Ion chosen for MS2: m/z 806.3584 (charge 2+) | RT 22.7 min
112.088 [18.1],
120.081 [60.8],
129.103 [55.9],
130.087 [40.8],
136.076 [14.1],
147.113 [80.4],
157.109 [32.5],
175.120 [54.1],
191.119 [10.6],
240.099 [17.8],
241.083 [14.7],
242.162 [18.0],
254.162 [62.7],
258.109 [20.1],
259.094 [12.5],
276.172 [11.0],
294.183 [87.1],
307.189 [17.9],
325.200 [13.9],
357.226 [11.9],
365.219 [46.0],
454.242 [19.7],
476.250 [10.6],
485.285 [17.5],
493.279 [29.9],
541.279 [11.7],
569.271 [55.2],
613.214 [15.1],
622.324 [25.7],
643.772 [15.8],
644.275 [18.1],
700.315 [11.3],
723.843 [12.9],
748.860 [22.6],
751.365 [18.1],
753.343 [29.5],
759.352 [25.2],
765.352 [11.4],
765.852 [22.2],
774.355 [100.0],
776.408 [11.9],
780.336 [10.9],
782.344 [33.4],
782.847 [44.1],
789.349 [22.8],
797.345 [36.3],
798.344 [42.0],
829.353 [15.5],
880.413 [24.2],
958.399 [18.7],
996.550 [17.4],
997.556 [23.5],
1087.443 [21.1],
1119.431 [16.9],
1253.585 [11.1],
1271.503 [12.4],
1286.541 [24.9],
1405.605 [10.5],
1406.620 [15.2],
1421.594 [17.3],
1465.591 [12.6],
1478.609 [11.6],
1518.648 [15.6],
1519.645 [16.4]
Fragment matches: y1+ = 147.113; y2+ = 294.183; y3+ = 365.219; y4+ = 493.279; y5+ = 622.324; y6+ = 751.365; y7+ = 880.413; b2+ = 254.162; b3+ = 325.200; b4+ = 454.242; b5+ = 569.271; b9+ = 1119.431; b12+ = 1465.591; y1-H2O+ = 129.103; y1-NH3+ = 130.087; y2-H2O+ = 276.172; y4-NH3+ = 476.250; b3-H2O+ = 307.189; a5+ = 541.279; precursor-H2O++ = 797.345; immonium R-NH3 = 112.088; immonium F = 120.081
Candidate: RPAEDM[Dioxidation]EEEQAFK, 0.40

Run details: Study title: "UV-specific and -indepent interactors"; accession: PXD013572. Material from Homo sapiens was analysed. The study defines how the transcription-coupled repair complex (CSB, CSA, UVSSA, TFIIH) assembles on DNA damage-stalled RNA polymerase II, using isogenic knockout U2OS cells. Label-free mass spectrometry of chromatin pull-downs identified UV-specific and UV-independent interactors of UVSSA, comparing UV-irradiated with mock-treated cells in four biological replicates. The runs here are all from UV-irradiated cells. Conditions of this sample: strain: U2OS Flp-In/T-REx; material: cells, chromatin-enriched fraction; treatment: UV-C irradiation; dose: 20 J/m2; time: 1 h after UV; medium: DMEM with 10% fetal bovine serum. Protein digestion was performed with trypsin. Data were collected with HCD fragmentation on Q Exactive.